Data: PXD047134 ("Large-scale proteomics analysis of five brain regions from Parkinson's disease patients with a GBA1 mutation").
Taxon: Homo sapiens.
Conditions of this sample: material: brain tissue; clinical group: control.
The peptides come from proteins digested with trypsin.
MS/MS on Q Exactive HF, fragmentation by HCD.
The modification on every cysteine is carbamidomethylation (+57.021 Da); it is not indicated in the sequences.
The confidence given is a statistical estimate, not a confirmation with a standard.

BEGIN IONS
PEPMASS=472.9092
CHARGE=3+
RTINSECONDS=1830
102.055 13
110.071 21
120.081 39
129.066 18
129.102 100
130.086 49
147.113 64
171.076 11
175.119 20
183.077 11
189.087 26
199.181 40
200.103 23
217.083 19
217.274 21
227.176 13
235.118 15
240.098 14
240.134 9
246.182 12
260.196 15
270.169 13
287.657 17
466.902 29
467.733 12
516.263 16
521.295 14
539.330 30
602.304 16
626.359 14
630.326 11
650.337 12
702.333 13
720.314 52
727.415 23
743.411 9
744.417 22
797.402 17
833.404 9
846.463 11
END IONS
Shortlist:
#1 EQKPHFESSTVK: high, 99%
Calculated monoisotopic mass: 1415.7045 Da; Backbone bonds with an ion: 7 of 11; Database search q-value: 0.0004; Precursor neutral mass: 1415.706 Da; Stretches of unproven order: E1-K3, S8-T10
Fragment assignments: 147.113 y1 | 246.182 y2 | 521.295 y5 | 650.337 y6 | 797.402 y7 | 467.733 y8^2 | 516.263 y9^2 | 129.102 y1-H2O | 130.086 y1-NH3 | 240.098 b2-H2O | 602.304 b5-H2O | 102.055 a1 | 466.902 parent-H2O^3 | 110.071 imm H | 120.081 imm F